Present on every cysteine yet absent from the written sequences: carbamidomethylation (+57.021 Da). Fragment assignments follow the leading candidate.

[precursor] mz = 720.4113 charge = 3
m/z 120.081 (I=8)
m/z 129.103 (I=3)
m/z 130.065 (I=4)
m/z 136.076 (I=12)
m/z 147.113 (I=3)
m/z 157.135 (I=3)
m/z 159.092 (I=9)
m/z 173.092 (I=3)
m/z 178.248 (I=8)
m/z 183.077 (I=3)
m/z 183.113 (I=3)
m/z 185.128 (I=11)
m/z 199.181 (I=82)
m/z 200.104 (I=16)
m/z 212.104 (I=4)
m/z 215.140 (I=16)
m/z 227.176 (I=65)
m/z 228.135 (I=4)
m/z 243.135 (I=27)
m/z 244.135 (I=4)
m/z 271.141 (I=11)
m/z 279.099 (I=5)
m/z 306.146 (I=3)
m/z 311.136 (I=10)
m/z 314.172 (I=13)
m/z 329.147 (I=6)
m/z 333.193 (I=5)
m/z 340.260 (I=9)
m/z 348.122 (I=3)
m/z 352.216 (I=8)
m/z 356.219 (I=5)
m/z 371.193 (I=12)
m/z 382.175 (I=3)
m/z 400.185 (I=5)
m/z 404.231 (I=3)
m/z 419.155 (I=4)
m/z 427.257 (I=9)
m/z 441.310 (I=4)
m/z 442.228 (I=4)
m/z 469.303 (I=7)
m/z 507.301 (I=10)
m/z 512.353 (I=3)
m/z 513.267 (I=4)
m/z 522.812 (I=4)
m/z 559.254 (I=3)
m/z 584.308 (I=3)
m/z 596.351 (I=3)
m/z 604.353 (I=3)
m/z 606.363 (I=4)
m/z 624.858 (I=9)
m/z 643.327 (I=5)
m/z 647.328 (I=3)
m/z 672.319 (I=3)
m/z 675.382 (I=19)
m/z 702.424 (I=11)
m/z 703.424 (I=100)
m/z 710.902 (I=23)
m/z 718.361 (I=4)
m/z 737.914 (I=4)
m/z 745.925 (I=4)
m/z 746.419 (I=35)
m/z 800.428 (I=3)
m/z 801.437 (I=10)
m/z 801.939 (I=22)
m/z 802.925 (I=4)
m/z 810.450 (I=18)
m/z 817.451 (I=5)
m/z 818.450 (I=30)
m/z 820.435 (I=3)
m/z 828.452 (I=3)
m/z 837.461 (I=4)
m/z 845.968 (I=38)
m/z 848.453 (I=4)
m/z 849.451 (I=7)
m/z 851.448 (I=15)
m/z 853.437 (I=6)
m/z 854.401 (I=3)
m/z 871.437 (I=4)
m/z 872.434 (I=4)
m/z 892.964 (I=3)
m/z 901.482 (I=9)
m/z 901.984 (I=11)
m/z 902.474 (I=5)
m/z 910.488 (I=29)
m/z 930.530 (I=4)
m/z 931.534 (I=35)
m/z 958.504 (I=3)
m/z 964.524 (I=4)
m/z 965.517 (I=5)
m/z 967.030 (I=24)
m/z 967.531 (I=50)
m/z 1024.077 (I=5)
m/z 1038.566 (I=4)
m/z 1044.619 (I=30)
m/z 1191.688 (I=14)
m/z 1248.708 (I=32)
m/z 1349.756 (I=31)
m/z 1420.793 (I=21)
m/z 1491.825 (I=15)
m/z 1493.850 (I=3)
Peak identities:
- y6, 703.424
- a2, 199.181
- b2, 227.176
- y18^2+ M+1, 967.531
- y16^2+, 845.968
- y14^2+, 746.419
- y8, 931.534
- y11, 1248.708
- y12, 1349.756
- y9, 1044.619
- y7, 818.450
- y17^2+, 910.488
- LE internal, 243.135
- y18^2+, 967.030
- y13^2+, 710.902
- y15-NH3^2+, 801.939
- y13, 1420.793
- y12^2+, 675.382
- y15^2+, 810.450
- AQ internal, 200.104
- LE-CO internal, 215.140
- y14, 1491.825
- y10, 1191.688
- y2, 314.172
- y3, 371.193
- y17-NH3^2+, 901.984
- AQA internal, 271.141
- y1, 185.128
- y4, 507.301
- EAQ-H2O internal, 311.136
- y11^2+, 624.858
- b3, 340.260
- LLEA internal, 427.257
- y17-H2O^2+, 901.482
- immonium F, 120.081
- y6^2+, 352.216
- b4, 469.303
- EAQ internal, 329.147
- LLE internal, 356.219
- EAQA internal, 400.185
- y9^2+, 522.812
- LEAQ internal, 442.228
- y16-NH3^2+, 837.461
- a4, 441.310
- y10^2+, 596.351
- AT internal, 173.092
- TGF internal, 306.146
Top hit: LLLEAQAATGFLLDPVK[Label:13C(6)15N(2)]GER[Label:13C(6)15N(4)] (almost certain)
Modifications: a heavy SILAC label on K17 and a heavy SILAC label on R20
Matched intensity: 80%
Cleavages seen: 17 of 19
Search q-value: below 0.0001

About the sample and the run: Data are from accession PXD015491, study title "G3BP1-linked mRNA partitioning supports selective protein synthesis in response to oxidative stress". The sample was sourced from Homo sapiens. Sample conditions: strain: PC-3; material: cells; extract: streptavidin pull-down of APEX-biotinylated proteins; silac mix: light empty-vector APEX control and heavy APEX-G3BP1. For digestion, trypsin was used. Acquired on Orbitrap Fusion Lumos with HCD.